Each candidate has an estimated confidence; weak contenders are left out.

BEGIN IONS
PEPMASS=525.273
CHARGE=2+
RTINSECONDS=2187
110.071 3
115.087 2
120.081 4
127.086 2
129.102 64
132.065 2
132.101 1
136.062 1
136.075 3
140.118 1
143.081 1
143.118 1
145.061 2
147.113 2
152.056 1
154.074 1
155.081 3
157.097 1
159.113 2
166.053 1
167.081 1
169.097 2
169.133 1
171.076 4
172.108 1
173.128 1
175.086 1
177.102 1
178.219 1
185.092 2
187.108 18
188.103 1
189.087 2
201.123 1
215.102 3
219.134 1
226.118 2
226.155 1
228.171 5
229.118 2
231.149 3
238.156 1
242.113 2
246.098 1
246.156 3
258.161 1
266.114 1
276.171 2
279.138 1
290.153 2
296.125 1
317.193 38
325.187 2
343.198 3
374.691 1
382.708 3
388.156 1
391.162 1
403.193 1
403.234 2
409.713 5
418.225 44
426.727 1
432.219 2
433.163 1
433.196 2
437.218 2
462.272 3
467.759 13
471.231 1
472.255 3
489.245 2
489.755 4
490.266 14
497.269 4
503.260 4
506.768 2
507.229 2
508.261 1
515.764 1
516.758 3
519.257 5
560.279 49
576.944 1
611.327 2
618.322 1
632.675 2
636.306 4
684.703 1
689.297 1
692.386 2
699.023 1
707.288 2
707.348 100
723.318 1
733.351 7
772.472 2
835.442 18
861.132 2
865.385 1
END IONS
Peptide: DVKFGADARA
Match probability: 0.99
Molecular formula: C45H72N14O15 | Bond coverage: 8 of 9 | Organism: Homo sapiens | Order not fixed by the main ion series: R9-A10
Assigned peaks: 246.156 -> y2; 317.193 -> y3; 432.219 -> y4; 503.260 -> y5; 560.279 -> y6; 707.348 -> y7; 835.442 -> y8; 418.225 -> y8++; 467.759 -> y9++; 215.102 -> b2; 343.198 -> b3; 490.266 -> b4; 618.322 -> b6; 733.351 -> b7; 409.713 -> y8-NH3++; 325.187 -> b3-H2O; 472.255 -> b4-H2O; 187.108 -> a2; 462.272 -> a4; 516.758 -> prec-NH3++; 228.171 -> internal-VK; 276.171 -> internal-KF; 391.162 -> internal-FGAD; 120.081 -> Imm-F

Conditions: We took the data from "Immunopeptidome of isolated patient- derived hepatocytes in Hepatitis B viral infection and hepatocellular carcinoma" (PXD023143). Origin (species): Homo sapiens. The sample: extract: HLA-I bound peptides (immunoprecipitation). The experiment did not involve protease digestion of the sample. MS/MS on Orbitrap Fusion Lumos, fragmentation by HCD.